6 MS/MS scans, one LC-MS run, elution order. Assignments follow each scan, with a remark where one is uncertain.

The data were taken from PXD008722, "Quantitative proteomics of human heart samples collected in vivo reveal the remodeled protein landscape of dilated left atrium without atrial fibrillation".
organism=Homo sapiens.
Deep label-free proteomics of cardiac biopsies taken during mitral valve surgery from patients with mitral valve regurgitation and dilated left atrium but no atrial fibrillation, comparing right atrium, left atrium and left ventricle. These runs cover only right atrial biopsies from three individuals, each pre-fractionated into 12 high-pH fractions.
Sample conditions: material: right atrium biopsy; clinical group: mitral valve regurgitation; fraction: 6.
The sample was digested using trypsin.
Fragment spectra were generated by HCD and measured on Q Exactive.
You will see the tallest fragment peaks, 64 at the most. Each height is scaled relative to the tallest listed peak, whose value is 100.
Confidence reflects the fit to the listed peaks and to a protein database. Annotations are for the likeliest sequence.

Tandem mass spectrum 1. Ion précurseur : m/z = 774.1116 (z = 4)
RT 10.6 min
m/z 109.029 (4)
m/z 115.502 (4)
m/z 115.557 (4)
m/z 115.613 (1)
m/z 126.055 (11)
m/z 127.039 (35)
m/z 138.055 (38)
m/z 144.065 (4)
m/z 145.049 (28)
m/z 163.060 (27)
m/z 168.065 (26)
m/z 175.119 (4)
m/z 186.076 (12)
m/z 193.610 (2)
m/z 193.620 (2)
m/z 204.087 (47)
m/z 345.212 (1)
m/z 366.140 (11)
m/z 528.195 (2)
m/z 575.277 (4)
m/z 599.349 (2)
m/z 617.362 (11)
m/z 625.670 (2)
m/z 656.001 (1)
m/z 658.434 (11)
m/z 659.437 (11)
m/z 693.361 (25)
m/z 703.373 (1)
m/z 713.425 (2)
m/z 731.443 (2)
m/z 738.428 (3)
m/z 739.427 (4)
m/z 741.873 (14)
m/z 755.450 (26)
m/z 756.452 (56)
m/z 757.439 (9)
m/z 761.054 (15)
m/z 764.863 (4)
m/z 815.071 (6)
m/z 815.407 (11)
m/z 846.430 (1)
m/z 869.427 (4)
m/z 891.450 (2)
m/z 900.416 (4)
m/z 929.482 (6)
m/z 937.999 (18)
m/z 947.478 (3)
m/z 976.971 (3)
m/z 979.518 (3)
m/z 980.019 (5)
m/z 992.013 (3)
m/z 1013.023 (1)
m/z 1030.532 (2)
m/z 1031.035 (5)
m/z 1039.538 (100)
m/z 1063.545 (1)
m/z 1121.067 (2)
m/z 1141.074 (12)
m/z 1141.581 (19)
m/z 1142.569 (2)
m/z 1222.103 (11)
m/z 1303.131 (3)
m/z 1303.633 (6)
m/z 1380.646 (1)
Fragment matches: 175.119 -> y1, 575.277 -> y5, 703.373 -> y6, 891.450 -> y8, 1063.545 -> y10, 138.055 -> HexNAc fragment oxonium, 144.065 -> HexNAc fragment oxonium, 168.065 -> HexNAc-2H2O oxonium, 186.076 -> HexNAc-H2O oxonium, 204.087 -> HexNAc oxonium, 366.140 -> HexHexNAc oxonium, 528.195 -> Hex2HexNAc oxonium, 625.670 -> Y0^3+, 693.361 -> Y1^3+, 761.054 -> Y2^3+, 815.071 -> Y3^3+, 937.999 -> Y0^2+, 1039.538 -> Y1^2+, 1141.074 -> Y2^2+, 1222.103 -> Y3^2+, 1303.131 -> Y4^2+, 815.407 -> Y3^3+ isotope, 1141.581 -> Y2^2+ isotope, 1303.633 -> Y4^2+ isotope
Putative IDs:
#1 IASAVQKN[Glycan:HexNAc2Hex5]ATSTKAEAER picked at isotope +2 (prob. 0.90)
Monoisotopic mass: 3090.4086 Da; Order not shown by the fragments: I1-N8, A9-T10, S11-T12, A14-E17

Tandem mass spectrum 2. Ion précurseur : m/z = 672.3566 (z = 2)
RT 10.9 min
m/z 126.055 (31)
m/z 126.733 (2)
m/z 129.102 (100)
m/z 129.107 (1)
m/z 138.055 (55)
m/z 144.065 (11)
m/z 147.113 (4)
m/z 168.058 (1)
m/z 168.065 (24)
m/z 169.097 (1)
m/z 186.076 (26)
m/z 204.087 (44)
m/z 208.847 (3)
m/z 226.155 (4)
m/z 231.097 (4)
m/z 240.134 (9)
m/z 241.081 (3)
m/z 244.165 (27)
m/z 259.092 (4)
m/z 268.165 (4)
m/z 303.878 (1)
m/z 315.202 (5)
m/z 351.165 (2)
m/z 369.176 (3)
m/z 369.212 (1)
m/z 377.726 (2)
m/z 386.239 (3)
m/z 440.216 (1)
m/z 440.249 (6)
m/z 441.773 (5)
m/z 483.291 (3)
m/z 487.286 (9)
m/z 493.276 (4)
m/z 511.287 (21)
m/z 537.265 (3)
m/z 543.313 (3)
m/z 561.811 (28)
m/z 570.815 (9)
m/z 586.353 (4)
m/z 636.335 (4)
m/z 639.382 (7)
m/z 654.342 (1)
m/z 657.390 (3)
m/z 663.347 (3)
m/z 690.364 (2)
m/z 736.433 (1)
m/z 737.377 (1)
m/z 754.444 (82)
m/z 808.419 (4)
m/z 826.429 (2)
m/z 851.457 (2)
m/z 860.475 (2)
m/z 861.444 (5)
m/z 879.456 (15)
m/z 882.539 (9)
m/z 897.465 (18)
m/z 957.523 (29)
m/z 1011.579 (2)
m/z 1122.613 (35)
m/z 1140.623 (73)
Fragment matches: 147.113 -> y1, 244.165 -> y2, 315.202 -> y3, 386.239 -> y4, 487.286 -> y5, 586.353 -> y6, 657.390 -> y7, 754.444 -> y8, 377.726 -> y8^2+, 882.539 -> y9, 441.773 -> y9^2+, 1011.579 -> y10, 259.092 -> b2, 654.342 -> b6, 826.429 -> b8, 897.465 -> b9, 129.102 -> y1-H2O, 226.155 -> y2-H2O, 369.212 -> y4-NH3, 639.382 -> y7-H2O, 736.433 -> y8-H2O, 241.081 -> b2-H2O, 369.176 -> b3-H2O, 537.265 -> b5-H2O, 636.335 -> b6-H2O, 737.377 -> b7-H2O, 808.419 -> b8-H2O, 879.456 -> b9-H2O, 231.097 -> a2, 138.055 -> HexNAc fragment oxonium, 144.065 -> HexNAc fragment oxonium, 168.065 -> HexNAc-2H2O oxonium, 186.076 -> HexNAc-H2O oxonium, 204.087 -> HexNAc oxonium, 570.815 -> Y0^2+, 1140.623 -> Y0, 169.097 -> PA internal, 240.134 -> AAP internal, 268.165 -> PAV internal, 440.249 -> PAVTA internal, 511.287 -> PAVTAA internal
Putative IDs:
#1 EEKPAVT[Glycan:O-HexNAc1]AAPK (prob. 0.90)
Monoisotopic mass: 1342.6980 Da; Order not shown by the fragments: none

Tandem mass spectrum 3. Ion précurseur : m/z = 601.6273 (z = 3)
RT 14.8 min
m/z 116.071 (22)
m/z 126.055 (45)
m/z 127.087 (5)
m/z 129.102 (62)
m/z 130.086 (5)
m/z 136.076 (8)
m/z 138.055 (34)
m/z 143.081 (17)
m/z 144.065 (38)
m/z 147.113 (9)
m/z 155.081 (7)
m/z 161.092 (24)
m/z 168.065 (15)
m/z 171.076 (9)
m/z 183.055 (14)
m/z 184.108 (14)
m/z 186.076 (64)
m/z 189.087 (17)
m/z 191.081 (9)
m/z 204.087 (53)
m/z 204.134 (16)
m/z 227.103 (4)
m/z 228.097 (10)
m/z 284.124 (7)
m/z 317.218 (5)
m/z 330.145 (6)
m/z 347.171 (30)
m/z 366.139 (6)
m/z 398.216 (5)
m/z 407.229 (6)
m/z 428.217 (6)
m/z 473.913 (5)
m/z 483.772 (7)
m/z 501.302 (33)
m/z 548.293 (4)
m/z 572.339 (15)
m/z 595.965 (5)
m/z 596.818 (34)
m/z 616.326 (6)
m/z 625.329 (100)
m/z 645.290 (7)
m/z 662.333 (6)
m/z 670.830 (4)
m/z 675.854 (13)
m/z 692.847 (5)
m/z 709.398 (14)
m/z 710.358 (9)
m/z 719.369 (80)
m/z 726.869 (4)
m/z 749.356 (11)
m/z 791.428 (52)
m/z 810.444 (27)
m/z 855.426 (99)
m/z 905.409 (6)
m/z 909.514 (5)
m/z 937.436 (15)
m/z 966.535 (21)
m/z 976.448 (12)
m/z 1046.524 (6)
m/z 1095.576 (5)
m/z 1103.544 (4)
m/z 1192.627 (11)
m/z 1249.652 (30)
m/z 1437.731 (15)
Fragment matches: 147.113 -> y1, 204.134 -> y2, 317.218 -> y3, 501.302 -> y5, 572.339 -> y6, 709.398 -> y7, 810.444 -> y8, 909.514 -> y9, 966.535 -> y10, 483.772 -> y10^2+, 1095.576 -> y11, 548.293 -> y11^2+, 1192.627 -> y12, 596.818 -> y12^2+, 398.216 -> y12^3+, 1249.652 -> y13, 625.329 -> y13^2+, 675.854 -> y14^2+, 189.087 -> b2, 937.436 -> b10, 129.102 -> y1-H2O, 130.086 -> y1-NH3, 616.326 -> y13-H2O^2+, 171.076 -> b2-H2O, 228.097 -> b3-H2O, 161.092 -> a2, 138.055 -> HexNAc fragment oxonium, 144.065 -> HexNAc fragment oxonium, 168.065 -> HexNAc-2H2O oxonium, 186.076 -> HexNAc-H2O oxonium, 204.087 -> HexNAc oxonium, 366.139 -> HexHexNAc oxonium, 719.369 -> Y0^2+, 1437.731 -> Y0, 127.087 -> GP-CO internal, 155.081 -> GP internal, 227.103 -> PE internal, 284.124 -> GPE internal
Putative IDs:
#1 STGPEGVTHAPSLGK, carrying O-linked sugar of composition HexNAc1Hex1 (+365.132 Da) at an undetermined site (prob. 0.90)

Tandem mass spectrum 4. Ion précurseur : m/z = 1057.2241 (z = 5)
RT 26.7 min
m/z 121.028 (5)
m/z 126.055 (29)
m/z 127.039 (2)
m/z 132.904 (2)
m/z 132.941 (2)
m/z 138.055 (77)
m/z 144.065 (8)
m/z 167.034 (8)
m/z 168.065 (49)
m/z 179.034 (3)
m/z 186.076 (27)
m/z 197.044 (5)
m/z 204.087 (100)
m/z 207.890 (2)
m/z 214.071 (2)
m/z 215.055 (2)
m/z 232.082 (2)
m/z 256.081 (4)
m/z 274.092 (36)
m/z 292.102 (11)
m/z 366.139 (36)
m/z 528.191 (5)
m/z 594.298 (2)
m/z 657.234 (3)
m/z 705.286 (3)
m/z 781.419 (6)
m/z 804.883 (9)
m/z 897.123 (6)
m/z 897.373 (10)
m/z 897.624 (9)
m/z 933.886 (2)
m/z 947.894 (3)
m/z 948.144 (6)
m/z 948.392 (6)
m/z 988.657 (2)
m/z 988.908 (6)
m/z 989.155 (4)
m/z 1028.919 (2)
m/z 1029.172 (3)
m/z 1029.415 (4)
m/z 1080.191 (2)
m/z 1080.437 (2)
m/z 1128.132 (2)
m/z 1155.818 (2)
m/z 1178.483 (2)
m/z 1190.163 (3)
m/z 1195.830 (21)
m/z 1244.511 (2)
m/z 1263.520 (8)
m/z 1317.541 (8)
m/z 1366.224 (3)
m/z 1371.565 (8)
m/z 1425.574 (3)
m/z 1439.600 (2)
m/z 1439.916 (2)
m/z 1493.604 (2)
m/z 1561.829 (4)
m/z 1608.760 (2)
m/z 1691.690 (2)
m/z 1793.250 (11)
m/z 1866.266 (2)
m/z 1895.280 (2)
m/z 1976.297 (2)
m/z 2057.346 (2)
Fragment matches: no ion series assigned
Putative IDs: no reliable match

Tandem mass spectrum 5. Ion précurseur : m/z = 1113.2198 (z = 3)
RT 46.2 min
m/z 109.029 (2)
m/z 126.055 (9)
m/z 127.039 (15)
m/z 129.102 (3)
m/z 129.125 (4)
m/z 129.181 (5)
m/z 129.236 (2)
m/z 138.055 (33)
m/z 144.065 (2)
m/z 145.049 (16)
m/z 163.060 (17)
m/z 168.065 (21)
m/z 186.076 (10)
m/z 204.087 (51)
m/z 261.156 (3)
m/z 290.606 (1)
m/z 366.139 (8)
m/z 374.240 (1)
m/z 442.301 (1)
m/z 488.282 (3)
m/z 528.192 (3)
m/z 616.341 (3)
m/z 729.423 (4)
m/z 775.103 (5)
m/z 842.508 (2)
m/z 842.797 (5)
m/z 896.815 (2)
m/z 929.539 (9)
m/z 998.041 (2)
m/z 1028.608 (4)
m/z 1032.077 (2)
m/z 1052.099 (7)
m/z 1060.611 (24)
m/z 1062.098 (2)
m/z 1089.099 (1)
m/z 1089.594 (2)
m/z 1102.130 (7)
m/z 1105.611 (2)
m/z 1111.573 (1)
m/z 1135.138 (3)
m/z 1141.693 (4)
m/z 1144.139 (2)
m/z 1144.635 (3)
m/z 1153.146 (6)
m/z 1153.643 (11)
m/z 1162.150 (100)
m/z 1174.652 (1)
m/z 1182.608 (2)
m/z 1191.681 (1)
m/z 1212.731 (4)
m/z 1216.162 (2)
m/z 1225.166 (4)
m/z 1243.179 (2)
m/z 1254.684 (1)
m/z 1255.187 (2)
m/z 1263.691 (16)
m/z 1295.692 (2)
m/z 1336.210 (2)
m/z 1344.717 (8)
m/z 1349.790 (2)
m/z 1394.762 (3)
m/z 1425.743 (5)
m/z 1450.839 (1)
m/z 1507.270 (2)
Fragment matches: 261.156 -> y2, 374.240 -> y3, 488.282 -> y4, 616.341 -> y5, 729.423 -> y6, 842.508 -> y7, 929.539 -> y8, 1028.608 -> y9, 1141.693 -> y10, 1212.731 -> y11, 1349.790 -> y12, 1450.839 -> y13, 442.301 -> b4, 1191.681 -> b11, 129.102 -> y1-H2O, 1174.652 -> b11-NH3, 138.055 -> HexNAc fragment oxonium, 144.065 -> HexNAc fragment oxonium, 168.065 -> HexNAc-2H2O oxonium, 186.076 -> HexNAc-H2O oxonium, 204.087 -> HexNAc oxonium, 366.139 -> HexHexNAc oxonium, 528.192 -> Hex2HexNAc oxonium, 775.103 -> Y1^3+, 842.797 -> Y2^3+, 896.815 -> Y3^3+, 1060.611 -> Y0^2+, 1162.150 -> Y1^2+, 1263.691 -> Y2^2+, 1344.717 -> Y3^2+, 1425.743 -> Y4^2+
Putative IDs:
#1 ISKIN[Glycan:HexNAc2Hex5]NTHALVSLLQNLNK picked at isotope +1 (prob. 0.90)
Monoisotopic mass: 3335.6342 Da; Order not shown by the fragments: I1-I4, N18-K19

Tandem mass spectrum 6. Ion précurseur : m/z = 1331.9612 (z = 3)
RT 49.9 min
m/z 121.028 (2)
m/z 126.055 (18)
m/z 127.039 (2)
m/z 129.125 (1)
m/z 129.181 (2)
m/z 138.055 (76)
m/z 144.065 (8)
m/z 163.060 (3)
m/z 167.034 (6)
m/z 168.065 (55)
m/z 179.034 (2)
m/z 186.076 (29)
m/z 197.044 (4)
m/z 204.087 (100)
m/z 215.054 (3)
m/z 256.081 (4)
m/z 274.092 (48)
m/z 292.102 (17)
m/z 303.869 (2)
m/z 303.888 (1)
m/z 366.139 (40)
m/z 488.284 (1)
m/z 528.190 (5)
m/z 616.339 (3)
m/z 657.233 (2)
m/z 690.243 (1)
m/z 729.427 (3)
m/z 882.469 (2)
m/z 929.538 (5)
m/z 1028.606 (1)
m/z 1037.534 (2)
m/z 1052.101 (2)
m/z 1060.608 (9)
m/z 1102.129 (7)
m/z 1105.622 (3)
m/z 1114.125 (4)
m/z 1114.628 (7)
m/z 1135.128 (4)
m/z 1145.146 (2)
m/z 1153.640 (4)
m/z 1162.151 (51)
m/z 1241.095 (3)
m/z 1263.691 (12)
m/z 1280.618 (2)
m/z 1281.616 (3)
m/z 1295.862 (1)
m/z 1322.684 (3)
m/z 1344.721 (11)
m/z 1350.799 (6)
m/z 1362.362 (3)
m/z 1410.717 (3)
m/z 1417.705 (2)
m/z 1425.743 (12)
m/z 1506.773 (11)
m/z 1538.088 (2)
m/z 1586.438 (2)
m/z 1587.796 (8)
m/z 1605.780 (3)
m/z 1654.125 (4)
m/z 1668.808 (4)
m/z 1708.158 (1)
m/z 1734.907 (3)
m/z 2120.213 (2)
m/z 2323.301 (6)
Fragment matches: 488.284 -> y4, 616.339 -> y5, 729.427 -> y6, 929.538 -> y8, 1028.606 -> y9, 138.055 -> HexNAc fragment oxonium, 144.065 -> HexNAc fragment oxonium, 168.065 -> HexNAc-2H2O oxonium, 186.076 -> HexNAc-H2O oxonium, 204.087 -> HexNAc oxonium, 274.092 -> NeuAc-H2O oxonium, 292.102 -> NeuAc oxonium, 366.139 -> HexHexNAc oxonium, 528.190 -> Hex2HexNAc oxonium, 657.233 -> HexHexNAcNeuAc oxonium, 1060.608 -> Y0^2+, 1162.151 -> Y1^2+, 1263.691 -> Y2^2+, 1344.721 -> Y3^2+, 1425.743 -> Y4^2+, 1506.773 -> Y5^2+, 2120.213 -> Y0, 2323.301 -> Y1
Putative IDs:
#1 ISKIN[Glycan:HexNAc3Hex6NeuAc1]NTHALVSLLQNLNK picked at isotope +1 (prob. 0.90)
Monoisotopic mass: 3991.8618 Da; Order not shown by the fragments: I1-L10, S12-L13, N16-K19